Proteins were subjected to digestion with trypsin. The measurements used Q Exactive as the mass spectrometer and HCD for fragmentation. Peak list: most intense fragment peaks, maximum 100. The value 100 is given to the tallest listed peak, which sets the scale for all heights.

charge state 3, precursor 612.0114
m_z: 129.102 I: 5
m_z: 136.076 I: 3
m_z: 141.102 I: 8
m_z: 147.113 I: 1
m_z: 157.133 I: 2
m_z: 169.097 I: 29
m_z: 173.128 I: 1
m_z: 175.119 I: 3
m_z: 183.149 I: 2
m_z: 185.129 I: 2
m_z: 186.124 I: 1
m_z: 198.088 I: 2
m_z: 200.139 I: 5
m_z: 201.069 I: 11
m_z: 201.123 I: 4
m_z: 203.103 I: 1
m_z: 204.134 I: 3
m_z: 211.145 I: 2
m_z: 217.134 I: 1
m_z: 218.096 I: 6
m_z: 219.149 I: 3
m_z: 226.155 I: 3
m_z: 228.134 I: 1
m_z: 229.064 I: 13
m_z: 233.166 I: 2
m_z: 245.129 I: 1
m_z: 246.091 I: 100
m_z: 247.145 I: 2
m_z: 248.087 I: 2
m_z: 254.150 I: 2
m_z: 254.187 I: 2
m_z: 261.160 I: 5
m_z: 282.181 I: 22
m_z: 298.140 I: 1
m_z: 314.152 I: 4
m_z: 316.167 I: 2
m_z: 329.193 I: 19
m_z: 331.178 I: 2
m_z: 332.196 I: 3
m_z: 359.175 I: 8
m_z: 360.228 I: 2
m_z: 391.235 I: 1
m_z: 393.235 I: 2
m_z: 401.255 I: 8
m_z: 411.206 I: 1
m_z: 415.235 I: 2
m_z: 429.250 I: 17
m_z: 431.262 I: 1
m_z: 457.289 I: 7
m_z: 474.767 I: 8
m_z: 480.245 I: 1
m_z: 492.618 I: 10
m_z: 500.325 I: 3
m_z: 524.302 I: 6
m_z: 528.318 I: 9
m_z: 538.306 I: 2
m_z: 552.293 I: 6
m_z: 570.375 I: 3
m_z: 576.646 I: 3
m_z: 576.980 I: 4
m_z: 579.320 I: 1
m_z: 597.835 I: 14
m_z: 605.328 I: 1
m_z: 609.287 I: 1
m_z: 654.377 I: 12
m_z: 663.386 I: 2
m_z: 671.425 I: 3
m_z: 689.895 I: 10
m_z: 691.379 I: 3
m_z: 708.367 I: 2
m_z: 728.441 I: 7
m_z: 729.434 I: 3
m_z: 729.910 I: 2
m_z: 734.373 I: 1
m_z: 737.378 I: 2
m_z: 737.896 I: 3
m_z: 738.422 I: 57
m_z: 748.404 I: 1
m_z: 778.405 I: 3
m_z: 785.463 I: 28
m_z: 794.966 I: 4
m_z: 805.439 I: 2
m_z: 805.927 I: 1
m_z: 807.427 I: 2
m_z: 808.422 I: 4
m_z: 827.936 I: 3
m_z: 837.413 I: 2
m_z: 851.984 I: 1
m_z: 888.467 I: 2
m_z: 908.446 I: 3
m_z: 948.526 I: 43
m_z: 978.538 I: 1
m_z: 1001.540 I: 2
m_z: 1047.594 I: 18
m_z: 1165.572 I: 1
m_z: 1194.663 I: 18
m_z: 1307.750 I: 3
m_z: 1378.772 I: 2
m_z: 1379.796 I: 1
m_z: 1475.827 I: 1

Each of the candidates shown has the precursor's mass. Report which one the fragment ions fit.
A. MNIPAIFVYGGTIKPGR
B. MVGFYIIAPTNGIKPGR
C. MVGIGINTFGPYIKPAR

Final answer: A, MNIPAIFVYGGTIKPGR. b and y ion matches: 24 for A, 5 for B and 2 for C.

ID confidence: 90%
Explained peaks: 175.119 -> y1 | 329.193 -> y3 | 457.289 -> y4 | 570.375 -> y5 | 671.425 -> y6 | 728.441 -> y7 | 785.463 -> y8 | 393.235 -> y8++ | 948.526 -> y9 | 474.767 -> y9++ | 1047.594 -> y10 | 524.302 -> y10++ | 1194.663 -> y11 | 597.835 -> y11++ | 1307.750 -> y12 | 654.377 -> y12++ | 1378.772 -> y13 | 689.895 -> y13++ | 1475.827 -> y14 | 738.422 -> y14++ | 492.618 -> y14+++ | 794.966 -> y15++ | 851.984 -> y16++ | 246.091 -> b2 | 359.175 -> b3 | 729.910 -> y14-NH3++ | 229.064 -> b2-NH3 | 218.096 -> a2 | 331.178 -> a3 | 141.102 -> internal-PA-CO | 157.133 -> internal-AI-CO | 169.097 -> internal-PA | 183.149 -> internal-IP-CO | 185.129 -> internal-AI | 200.139 -> internal-NI-CO | 211.145 -> internal-IP | 219.149 -> internal-FV-CO | 226.155 -> internal-KP | 228.134 -> internal-NI | 233.166 -> internal-IF-CO | 247.145 -> internal-FV | 261.160 -> internal-IF | 282.181 -> internal-IPA | 332.196 -> internal-AIF | 360.228 -> internal-IFV | 429.250 -> internal-PAIF | 431.262 -> internal-AIFV | 528.318 -> internal-PAIFV | 691.379 -> internal-PAIFVY | 136.076 -> immonium Y